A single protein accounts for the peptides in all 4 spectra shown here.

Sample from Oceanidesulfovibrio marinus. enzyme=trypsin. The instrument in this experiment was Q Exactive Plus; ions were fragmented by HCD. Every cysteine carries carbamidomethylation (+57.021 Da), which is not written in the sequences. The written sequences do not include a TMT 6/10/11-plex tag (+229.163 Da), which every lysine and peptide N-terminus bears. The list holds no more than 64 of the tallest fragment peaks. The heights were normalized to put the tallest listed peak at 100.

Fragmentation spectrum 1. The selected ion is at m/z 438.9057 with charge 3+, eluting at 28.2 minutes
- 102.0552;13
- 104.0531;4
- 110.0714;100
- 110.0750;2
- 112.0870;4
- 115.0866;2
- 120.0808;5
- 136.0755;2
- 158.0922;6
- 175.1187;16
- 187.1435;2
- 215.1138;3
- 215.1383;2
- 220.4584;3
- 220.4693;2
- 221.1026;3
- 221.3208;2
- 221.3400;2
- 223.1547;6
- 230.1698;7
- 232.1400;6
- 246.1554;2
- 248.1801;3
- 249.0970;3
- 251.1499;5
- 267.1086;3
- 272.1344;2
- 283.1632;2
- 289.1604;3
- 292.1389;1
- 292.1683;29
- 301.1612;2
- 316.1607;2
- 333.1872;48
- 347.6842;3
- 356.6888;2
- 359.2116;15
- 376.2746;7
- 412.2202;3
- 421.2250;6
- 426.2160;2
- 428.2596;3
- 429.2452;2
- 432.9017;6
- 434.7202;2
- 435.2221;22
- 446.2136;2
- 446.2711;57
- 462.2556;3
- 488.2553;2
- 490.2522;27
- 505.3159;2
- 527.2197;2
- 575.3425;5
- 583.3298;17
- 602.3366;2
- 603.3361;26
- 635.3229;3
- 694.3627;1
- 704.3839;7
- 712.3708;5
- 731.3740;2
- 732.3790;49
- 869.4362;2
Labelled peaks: 102.06 = imm. E, 104.05 = imm. M, 110.07 = imm. H, 112.09 = imm. R-NH3, 158.09 = y(1)-NH3, 175.12 = y(1), 187.14 = int. LT-CO, 215.11 = y(2)-NH3, 215.14 = int. LT, 223.15 = int. HL-CO, 230.17 = cleaved tag, 232.14 = y(2), 249.10 = int. EH-H2O, 251.15 = int. HL, 267.11 = int. EH, 283.16 = y(5)-H2O^2, 292.17 = y(5)^2, 316.16 = y(3)-NH3, 333.19 = y(3), 347.68 = y(6)-H2O^2, 356.69 = y(6)^2, 359.21 = b(1), 426.22 = b(5)-H2O^2, 428.26 = y(4)-H2O, 429.25 = y(4)-NH3, 432.90 = precursor-H2O^3, 435.22 = b(5)^2, 446.27 = y(4), 462.26 = a(2), 490.25 = b(2), 575.34 = a(3), 583.33 = y(5), 603.34 = b(3), 694.36 = y(6)-H2O, 704.38 = a(4), 712.37 = y(6), 732.38 = b(4), 869.44 = b(5)
Proposed peptide: EMLEHLTGR (99%)

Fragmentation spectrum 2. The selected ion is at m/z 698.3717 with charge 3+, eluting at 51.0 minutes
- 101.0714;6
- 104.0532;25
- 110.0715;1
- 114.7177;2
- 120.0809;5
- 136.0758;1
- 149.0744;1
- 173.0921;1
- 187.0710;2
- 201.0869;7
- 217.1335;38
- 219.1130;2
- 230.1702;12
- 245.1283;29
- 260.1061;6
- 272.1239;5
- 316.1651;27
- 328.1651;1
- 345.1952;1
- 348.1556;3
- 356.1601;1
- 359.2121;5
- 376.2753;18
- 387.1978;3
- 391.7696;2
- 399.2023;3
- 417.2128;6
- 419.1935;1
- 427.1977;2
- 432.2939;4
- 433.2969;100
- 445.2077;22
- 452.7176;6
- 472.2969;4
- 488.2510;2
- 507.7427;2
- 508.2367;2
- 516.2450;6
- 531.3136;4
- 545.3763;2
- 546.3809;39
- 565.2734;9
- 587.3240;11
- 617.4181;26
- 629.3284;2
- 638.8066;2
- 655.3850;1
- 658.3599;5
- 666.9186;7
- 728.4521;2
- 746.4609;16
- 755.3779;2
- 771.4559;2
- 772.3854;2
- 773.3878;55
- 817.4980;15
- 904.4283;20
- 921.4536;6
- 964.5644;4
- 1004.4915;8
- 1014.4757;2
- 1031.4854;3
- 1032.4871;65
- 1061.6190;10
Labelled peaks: 101.07 = imm. Q, 104.05 = imm. M, 120.08 = imm. F, 173.09 = int. AE-CO, 187.07 = int. DA, 201.09 = int. AE, 217.13 = int. PF-CO, 219.11 = int. FA, 230.17 = cleaved tag, 245.13 = int. PF, 260.11 = int. MQ, 272.12 = int. AEA, 316.17 = int. PFA, 348.16 = int. FAE, 359.21 = b(1), 376.28 = y(1), 419.19 = int. FAEA, 433.30 = y(2), 445.21 = int. PFAE, 472.30 = b(2), 516.25 = int. PFAEA, 531.31 = y(8)^2, 546.38 = y(3), 587.32 = b(3), 617.42 = y(4), 629.33 = int. PFAEAL, 658.36 = b(4), 728.45 = y(5)-H2O, 746.46 = y(5), 755.38 = b(5)-H2O, 773.39 = b(5), 817.50 = y(6), 904.43 = b(6), 964.56 = y(7), 1004.49 = a(7), 1014.48 = b(7)-H2O, 1032.49 = b(7), 1061.62 = y(8)
Proposed peptide: EIDADMQPFAEALGK (99%)

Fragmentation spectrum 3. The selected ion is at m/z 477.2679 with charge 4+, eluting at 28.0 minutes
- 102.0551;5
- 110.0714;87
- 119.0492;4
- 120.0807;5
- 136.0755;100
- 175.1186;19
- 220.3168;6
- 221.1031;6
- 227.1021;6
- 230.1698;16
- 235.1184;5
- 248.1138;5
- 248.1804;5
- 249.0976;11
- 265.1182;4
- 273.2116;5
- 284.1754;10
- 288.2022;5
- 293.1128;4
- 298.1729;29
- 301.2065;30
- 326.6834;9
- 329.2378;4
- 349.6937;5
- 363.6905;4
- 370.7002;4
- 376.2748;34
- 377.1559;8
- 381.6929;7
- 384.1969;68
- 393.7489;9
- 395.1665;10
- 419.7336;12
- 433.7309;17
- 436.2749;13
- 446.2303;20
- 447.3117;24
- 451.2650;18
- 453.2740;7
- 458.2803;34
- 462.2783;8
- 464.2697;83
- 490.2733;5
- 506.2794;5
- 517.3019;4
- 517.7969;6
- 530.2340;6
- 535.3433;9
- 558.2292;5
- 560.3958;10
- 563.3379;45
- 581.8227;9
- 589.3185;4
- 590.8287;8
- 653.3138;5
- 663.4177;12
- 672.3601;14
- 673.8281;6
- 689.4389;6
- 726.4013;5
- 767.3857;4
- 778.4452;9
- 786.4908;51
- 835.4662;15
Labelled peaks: 102.06 = imm. E, 110.07 = imm. H, 136.08 = imm. Y, 227.10 = int. PE, 230.17 = cleaved tag, 235.12 = int. HP, 265.12 = int. YE-CO, 273.21 = a(1), 293.11 = int. YE, 301.21 = b(1), 376.27 = y(1), 377.16 = int. EQH-H2O, 393.75 = y(5)^2, 395.17 = int. EQH, 436.27 = a(2), 447.31 = y(2), 453.27 = y(6)-H2O^2, 462.28 = y(6)^2, 464.27 = b(2), 517.30 = y(7)-H2O^2, 517.80 = y(7)-NH3^2, 535.34 = a(3), 558.23 = int. YEQH, 560.40 = y(3), 563.34 = b(3), 581.82 = y(8)-H2O^2, 590.83 = y(8)^2, 672.36 = y(9)^2, 673.83 = b(9)^2, 689.44 = y(4), 726.40 = b(4), 786.49 = y(5)
Proposed peptide: AYVYEQHPELAK (99%)

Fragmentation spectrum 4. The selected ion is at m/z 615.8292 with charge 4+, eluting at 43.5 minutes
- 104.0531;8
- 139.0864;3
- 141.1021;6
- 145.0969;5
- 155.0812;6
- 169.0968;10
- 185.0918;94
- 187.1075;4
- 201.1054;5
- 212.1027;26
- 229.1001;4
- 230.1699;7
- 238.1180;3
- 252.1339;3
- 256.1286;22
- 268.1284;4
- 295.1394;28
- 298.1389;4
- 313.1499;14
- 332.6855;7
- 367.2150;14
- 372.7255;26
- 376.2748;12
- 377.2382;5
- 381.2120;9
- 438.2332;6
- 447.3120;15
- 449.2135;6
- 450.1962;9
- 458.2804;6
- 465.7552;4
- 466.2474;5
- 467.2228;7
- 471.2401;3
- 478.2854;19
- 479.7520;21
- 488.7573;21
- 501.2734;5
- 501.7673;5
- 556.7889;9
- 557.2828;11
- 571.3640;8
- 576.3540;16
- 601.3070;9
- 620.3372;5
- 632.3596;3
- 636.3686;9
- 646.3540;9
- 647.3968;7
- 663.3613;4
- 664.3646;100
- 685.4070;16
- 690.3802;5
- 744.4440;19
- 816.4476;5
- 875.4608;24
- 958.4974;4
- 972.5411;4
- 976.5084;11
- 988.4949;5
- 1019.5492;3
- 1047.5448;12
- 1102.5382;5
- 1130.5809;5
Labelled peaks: 104.05 = imm. M, 230.17 = cleaved tag, 372.73 = y(5)^2, 376.27 = y(1), 447.31 = y(2), 458.28 = b(2), 571.36 = b(3), 576.35 = y(3), 647.40 = y(4), 685.41 = b(4), 744.44 = y(5), 816.45 = b(5), 972.54 = y(7), 988.49 = b(7), 1102.54 = b(8)
Proposed peptide: EVLNMGDNVSVTPMPAEAK (99%)

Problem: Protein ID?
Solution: Uncharacterized protein (DQK91_02315, A0A6P1ZLU3).

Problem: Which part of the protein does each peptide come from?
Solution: EMLEHLTGR (31-39), EIDADMQPFAEALGK (40-54), AYVYEQHPELAK (55-66), EVLNMGDNVSVTPMPAEAK (71-89).

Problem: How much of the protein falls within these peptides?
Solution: Sequence coverage: 55/227 residues, 24%.